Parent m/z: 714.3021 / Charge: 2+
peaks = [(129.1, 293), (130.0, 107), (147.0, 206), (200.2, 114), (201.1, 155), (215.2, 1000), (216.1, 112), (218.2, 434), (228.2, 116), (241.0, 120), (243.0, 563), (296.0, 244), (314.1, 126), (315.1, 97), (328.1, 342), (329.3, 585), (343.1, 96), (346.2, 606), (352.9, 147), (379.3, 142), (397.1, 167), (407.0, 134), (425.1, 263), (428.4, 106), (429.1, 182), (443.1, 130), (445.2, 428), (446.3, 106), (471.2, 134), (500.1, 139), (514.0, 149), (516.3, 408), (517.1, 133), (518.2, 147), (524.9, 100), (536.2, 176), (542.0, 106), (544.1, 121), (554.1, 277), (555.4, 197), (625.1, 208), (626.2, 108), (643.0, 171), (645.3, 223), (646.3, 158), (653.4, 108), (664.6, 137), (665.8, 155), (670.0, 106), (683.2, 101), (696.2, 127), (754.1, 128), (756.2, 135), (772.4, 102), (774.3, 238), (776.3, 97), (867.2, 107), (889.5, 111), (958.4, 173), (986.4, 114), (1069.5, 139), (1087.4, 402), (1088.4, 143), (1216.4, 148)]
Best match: IEES(+79.97)DEEAVQAK
Assignment confidence: 99%
Lower-ranked matches: none found
Modifications: phosphorylation on S4; Mass error: +2.2 ppm; Protein match: Lysine-specific demethylase 2A (Kdm2a, P59997); Neutral mass: 1426.590 Da; Order not fixed by the main ion series: I1-E2, E3-D5
Labelled peaks:
129.1 → y1-H2O+
147.0 → y1+
200.2 → y2-H2O+
215.2 → a2+
218.2 → y2+
243.0 → b2+
328.1 → y3-H2O+
346.2 → y3+
445.2 → y4+
446.3 → y4+ isotope
516.3 → y5+
645.3 → y6+
774.3 → y7+
958.4 → y9-H3PO4+
1087.4 → y10-H3PO4+
1088.4 → y10-H3PO4+ isotope
1216.4 → y11-H3PO4+

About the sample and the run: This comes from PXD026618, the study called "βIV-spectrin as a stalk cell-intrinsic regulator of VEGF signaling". Derived from Mus musculus. The sample: material: endothelial cells; extract: phosphopeptide enrichment, Fe-NTA. These spectra were measured on Orbitrap Fusion Lumos. Fragment tolerance: 0.5 m/z.